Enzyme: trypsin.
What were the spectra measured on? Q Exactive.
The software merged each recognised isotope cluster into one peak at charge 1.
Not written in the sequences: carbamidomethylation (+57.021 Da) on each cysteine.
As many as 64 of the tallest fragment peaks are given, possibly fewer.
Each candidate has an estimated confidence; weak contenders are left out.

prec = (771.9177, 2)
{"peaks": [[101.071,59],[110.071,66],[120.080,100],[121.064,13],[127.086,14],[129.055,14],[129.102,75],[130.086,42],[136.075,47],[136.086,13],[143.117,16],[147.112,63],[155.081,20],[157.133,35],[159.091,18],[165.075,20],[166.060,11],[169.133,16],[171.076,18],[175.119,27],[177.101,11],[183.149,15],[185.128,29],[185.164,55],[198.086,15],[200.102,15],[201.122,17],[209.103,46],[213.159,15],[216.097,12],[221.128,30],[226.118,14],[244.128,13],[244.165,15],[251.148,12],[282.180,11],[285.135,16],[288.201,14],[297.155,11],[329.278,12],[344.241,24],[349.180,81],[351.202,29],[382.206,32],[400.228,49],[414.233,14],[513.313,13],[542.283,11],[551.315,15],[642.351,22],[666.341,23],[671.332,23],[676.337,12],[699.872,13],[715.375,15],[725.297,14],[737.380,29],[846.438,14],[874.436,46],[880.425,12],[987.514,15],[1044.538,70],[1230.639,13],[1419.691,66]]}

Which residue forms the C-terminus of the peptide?
K = lysine.

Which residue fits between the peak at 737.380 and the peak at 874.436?
Observed 137.056, residue mass 137.059, matched to histidine (H).

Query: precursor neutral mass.
M = (m/z − 1.00728) × 2 = 1541.821 Da.

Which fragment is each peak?
- 147.112: y1
- 351.202: y3
- 551.315: y5
- 666.341: y6
- 737.380: y7
- 874.436: y8
- 987.514: y9
- 1044.538: y10
- 1230.639: y12
- 715.375: y14 2+
- 185.128: b2
- 129.102: y1-H2O
- 130.086: y1-NH3
- 671.332: y13-NH3 2+
- 382.206: b4-H2O
- 157.133: a2
- 226.118: SVG-H2O internal
- 244.128: SVG internal
- 101.071: immonium Q
- 110.071: immonium H
- 120.080: immonium F

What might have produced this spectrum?
IAQSVGLHADSIGFK
Est. probability: 99%

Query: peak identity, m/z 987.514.
m/z 987.514 is identified as y9, representing the last 9 residues (LHADSIGFK), charge 1+.

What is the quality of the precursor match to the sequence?
We calculate m/z 771.9174, so the error is +0.4 ppm.

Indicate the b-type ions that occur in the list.
b2.